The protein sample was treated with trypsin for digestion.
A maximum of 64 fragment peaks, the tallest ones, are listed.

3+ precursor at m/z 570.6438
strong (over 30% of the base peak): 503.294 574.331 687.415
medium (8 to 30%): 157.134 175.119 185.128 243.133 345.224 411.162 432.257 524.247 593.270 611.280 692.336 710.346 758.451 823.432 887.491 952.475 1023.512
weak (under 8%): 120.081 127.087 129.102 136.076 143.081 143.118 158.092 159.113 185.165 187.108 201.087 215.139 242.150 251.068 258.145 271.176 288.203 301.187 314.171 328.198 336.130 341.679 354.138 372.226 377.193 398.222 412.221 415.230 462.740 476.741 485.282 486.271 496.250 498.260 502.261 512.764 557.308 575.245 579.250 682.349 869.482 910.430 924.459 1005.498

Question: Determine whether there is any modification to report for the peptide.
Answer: No, there is none to report.

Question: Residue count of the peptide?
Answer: Residues: 17.

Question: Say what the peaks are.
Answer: 143.081 int. AA, 157.134 int. AL-CO, 158.092 y1-NH3, 159.113 int. SV-CO, 175.119 y1, 185.128 int. AL, 187.108 int. SV, 201.087 int. EA, 215.139 int. LE-CO, 243.133 int. LE, 258.145 int. GIS, 271.176 y2-NH3, 288.203 y2, 314.171 int. LEA, 328.198 y3-NH3, 336.130 b3-H2O, 345.224 y3, 354.138 b3, 411.162 b4, 412.221 b8^2, 415.230 y4-NH3, 432.257 y4, 476.741 b9^2, 485.282 y5-H2O, 486.271 y5-NH3, 496.250 a5, 503.294 y5, 524.247 b5, 557.308 y6-NH3, 574.331 y6, 593.270 b6-H2O, 611.280 b6, 682.349 a7, 687.415 y7, 692.336 b7-H2O, 710.346 b7, 758.451 y8, 823.432 b8, 869.482 y9-H2O, 887.491 y9, 952.475 b9, 1005.498 b10-H2O, 1023.512 b10

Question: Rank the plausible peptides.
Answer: SEHGISVLEALAASGLR - 99%

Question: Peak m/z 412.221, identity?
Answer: Peak at m/z 412.221, assigned b8^2: the first 8 residues (SEHGISVL), charge 2+.

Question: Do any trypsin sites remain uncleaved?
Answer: No missed cleavages.

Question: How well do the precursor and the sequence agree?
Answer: Since the calculated m/z is 570.6442, the error works out to -0.7 ppm.